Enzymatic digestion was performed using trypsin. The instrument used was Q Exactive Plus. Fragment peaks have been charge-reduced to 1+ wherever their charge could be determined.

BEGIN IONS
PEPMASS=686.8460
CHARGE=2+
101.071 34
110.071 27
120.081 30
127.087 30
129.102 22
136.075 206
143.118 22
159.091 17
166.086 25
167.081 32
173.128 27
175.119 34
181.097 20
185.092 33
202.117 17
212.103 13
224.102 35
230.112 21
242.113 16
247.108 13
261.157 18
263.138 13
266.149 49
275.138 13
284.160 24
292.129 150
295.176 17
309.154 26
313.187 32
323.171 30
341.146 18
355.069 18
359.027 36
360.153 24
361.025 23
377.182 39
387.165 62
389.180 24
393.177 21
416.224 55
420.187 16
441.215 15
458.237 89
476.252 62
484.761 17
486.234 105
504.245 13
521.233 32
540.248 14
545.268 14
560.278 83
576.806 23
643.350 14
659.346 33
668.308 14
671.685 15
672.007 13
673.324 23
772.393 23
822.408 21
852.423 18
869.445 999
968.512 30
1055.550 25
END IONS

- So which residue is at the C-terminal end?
  Arginine, written R.

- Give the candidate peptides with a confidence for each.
  * YGPSVPVQEPSGR - 0.99

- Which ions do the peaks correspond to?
  Q immonium 101.071
Y immonium 136.075
int(PS-H2O) 167.081
y1 175.119
int(PS) 185.092
int(GPS-H2O) 224.102
int(GPS) 242.113
int(PSV-H2O) 266.149
int(PSV) 284.160
b4-H2O 387.165
y4 416.224
y9-NH3++ 476.252
y9++ 484.761
b5-H2O 486.234
b5 504.245
y5 545.268
y11++ 576.806
y6 673.324
y7 772.393
y8-NH3 852.423
y8 869.445
y9 968.512
y10 1055.550

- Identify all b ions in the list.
  b5.